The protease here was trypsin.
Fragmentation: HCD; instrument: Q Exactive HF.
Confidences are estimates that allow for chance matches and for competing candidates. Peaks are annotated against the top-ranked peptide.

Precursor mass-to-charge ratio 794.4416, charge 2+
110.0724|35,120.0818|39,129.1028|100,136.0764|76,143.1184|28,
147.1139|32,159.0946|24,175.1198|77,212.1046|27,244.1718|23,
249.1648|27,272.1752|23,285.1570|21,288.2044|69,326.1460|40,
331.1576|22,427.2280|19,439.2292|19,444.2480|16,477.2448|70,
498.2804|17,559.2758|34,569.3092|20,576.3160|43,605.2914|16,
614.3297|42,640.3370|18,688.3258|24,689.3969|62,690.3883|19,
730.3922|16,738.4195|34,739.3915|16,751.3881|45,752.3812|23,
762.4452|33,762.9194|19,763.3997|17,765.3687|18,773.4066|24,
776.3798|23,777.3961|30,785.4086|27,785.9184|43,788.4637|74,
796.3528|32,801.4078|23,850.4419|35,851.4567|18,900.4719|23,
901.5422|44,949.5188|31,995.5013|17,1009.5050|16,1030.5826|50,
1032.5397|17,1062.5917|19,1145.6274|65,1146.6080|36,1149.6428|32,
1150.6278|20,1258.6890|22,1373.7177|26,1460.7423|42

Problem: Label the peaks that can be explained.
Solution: 175.1198 y1 +R; 288.2044 y2 +L; 614.3297 y6; 751.3881 y7 +H; 850.4419 y8 +V; 949.5188 y9 +V; 1149.6428 y11 +SL; 212.1046 b2 +PN; 326.1460 b3 +N; 439.2292 b4 +L; 738.4195 b7 +SLV; 785.9184 precursor-NH3^2+; 110.0724 imm. H

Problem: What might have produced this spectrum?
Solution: PNNLSLVVHGPGDLR
Chance of being right: 99%
Runners-up: n/a

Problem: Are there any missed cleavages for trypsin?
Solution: No, none.

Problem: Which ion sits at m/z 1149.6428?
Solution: m/z 1149.6428 is due to y11, that is, the last 11 residues (SLVVHGPGDLR), charge 1+.

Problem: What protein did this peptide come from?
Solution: Sorbitol dehydrogenase (SORD, Q00796), residues 7 to 21.